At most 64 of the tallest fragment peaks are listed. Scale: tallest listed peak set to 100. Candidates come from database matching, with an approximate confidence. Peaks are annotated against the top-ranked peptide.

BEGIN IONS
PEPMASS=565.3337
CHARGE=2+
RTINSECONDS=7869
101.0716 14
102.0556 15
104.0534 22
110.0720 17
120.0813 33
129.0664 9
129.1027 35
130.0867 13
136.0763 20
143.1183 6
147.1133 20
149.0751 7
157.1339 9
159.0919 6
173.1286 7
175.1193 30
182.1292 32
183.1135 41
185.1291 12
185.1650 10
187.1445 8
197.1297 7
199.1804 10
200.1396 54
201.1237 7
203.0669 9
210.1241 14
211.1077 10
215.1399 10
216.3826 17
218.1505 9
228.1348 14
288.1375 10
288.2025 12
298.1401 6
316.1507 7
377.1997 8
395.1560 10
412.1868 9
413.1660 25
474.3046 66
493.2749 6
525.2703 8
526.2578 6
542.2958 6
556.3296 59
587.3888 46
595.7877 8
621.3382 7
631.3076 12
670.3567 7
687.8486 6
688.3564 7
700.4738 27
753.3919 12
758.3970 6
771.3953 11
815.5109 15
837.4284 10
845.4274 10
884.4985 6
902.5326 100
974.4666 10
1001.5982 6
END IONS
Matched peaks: 175.1193 [y1 +R], 288.2025 [y2 +L], 474.3046 [y4 +SV], 587.3888 [y5 +I], 700.4738 [y6 +L], 902.5326 [y8 +SD], 1001.5982 [y9 +V], 228.1348 [b2 +QV], 210.1241 [b2-H2O], 211.1077 [b2-NH3], 298.1401 [b3-NH3], 412.1868 [b4-H2O], 413.1660 [b4-NH3], 525.2703 [b5-H2O], 101.0716 [a1], 200.1396 [a2], 556.3296 [prec-H2O^2], 173.1286 [internal IS-CO], 183.1135 [internal IS-H2O], 201.1237 [internal IS], 203.0669 [internal SD], 316.1507 [internal SDL]
Candidate: QVSDLISVLR, probability 0.99
Formula: C49H88N14O16
Theoretical neutral mass: 1128.6503 Da
Share of listed intensity explained: 53%
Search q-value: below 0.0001
Protein match: Probable ATP-dependent RNA helicase DDX5 (DDX5, P17844)
Protein's organism: Homo sapiens
Order not fixed by the main ion series: S3-D4, S7-V8

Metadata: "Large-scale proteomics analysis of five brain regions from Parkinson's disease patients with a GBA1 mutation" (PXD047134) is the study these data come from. The biological source of the sample is Homo sapiens. The sample: material: brain tissue; clinical group: idiopathic Parkinson's disease. The peptides come from proteins digested with trypsin. The fragmentation method was HCD, and the measurements were made on Q Exactive HF.